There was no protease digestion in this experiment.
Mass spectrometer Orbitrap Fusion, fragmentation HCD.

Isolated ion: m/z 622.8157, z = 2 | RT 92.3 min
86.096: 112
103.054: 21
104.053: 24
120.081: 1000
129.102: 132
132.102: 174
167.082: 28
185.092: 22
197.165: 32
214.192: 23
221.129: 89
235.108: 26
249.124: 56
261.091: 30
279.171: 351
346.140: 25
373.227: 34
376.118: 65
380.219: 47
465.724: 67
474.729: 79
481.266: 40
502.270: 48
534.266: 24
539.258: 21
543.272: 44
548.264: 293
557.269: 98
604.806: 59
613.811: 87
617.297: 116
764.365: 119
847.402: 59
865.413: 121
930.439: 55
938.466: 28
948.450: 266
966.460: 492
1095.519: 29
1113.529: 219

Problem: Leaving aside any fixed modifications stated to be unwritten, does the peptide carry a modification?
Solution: No, none to report.

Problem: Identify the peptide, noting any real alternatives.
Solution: KIMEDFTTFL
Certainty: confident, 99%
Other possibilities: nothing close

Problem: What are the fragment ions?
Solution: 132.102 (y1); 279.171 (y2); 380.219 (y3); 481.266 (y4); 373.227 (b3); 502.270 (b4); 617.297 (b5); 764.365 (b6); 865.413 (b7); 966.460 (b8); 1113.529 (b9); 557.269 (b9++); 847.402 (b7-H2O); 948.450 (b8-H2O); 474.729 (b8-H2O++); 1095.519 (b9-H2O); 548.264 (b9-H2O++); 214.192 (a2); 938.466 (a8); 613.811 (p-H2O++); 221.129 (internal FT-CO); 249.124 (internal FT); 261.091 (internal ME); 376.118 (internal MED); 86.096 (imm(L/I)); 104.053 (imm(M)); 120.081 (imm(F))

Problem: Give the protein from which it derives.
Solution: Probable ATP-dependent RNA helicase DDX60 (DDX60, Q8IY21), residues 1531 to 1540.

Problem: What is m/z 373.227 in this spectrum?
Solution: The peak at m/z 373.227 comes from b3, that is, the first 3 residues (KIM), charge 1+.

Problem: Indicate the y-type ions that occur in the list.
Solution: y1, y2, y3 and y4.